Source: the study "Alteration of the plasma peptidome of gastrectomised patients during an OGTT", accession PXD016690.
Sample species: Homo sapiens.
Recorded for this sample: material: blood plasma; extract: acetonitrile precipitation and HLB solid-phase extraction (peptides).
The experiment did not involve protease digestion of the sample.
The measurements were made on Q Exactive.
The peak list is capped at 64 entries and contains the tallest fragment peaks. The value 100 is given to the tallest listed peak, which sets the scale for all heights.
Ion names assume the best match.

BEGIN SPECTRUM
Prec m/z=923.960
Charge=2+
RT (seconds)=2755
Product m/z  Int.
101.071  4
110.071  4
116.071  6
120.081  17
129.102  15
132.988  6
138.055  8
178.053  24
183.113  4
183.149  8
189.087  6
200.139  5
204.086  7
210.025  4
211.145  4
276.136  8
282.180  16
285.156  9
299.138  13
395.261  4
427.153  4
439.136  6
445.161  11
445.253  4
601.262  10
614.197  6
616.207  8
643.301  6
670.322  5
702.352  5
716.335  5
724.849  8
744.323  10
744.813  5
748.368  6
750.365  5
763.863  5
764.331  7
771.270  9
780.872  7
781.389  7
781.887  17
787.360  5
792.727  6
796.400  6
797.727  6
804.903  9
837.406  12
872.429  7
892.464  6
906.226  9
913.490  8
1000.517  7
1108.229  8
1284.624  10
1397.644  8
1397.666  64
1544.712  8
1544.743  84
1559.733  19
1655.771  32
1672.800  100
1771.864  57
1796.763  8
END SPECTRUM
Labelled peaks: b2 +LP = 211.145, b3 +A = 282.180, b4 +I = 395.261, b9 = 913.490, b10 +S = 1000.517, b14 = 1397.666, b15 +F = 1544.743, b16 +Q = 1672.800, b17 +V = 1771.864, y3-H2O = 285.156, b15-H2O²⁺ = 763.863, b16-NH3 = 1655.771, a2 = 183.149, Q immonium = 101.071, F immonium = 120.081
Top hit: LPAIM[Oxidation]RSGASGPENFQVG
Confidence in the match: 99%
Mods: oxidation on M5
Chemical formula: C79H127N23O26S
Intensity explained: 52%
Bonds covered: 9 of 17
Source protein: Talin-1 (TLN1, Q9Y490)
Taxon: Homo sapiens
Observed mass: 1845.905 Da